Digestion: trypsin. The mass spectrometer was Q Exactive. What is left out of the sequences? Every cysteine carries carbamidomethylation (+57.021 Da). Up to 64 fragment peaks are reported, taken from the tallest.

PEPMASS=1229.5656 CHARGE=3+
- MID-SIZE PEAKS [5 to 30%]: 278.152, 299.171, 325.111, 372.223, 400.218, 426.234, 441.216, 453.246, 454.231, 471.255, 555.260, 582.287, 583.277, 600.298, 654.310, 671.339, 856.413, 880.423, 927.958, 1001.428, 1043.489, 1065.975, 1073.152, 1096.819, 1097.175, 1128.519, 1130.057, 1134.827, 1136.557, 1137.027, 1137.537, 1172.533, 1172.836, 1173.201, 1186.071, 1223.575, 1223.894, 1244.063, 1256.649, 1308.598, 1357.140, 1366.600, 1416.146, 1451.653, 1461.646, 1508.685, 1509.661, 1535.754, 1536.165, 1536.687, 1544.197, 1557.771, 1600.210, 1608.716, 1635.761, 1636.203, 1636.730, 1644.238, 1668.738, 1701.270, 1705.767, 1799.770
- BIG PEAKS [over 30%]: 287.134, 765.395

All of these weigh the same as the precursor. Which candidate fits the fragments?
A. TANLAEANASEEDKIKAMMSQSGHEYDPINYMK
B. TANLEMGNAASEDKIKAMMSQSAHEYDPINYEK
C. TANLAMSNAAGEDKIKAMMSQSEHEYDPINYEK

Answer: A

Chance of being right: 99%
Fragment assignments:
- y2, 278.15
- b3, 287.13
- ANL internal, 299.17
- a4, 372.22
- b4, 400.22
- y3, 441.22
- b5-H2O, 453.25
- b5-NH3, 454.23
- b5, 471.26
- y4, 555.26
- b6-H2O, 582.29
- b6-NH3, 583.28
- b6, 600.30
- b7-NH3, 654.31
- b7, 671.34
- y6, 765.40
- b9, 856.41
- y7, 880.42
- y17^2+, 1001.43
- y8, 1043.49
- y9, 1172.53
- y20^2+, 1186.07
- precursor-NH3^3+, 1223.89
- y11, 1366.60
- y24^2+, 1416.15
- y25^2+, 1451.65
- b27^2+, 1461.65
- y26^2+, 1508.69
- y27^2+, 1544.20
- y28-NH3^2+, 1600.21
- y28^2+, 1608.72
- y29^2+, 1644.24
- y14, 1668.74
- y15, 1799.77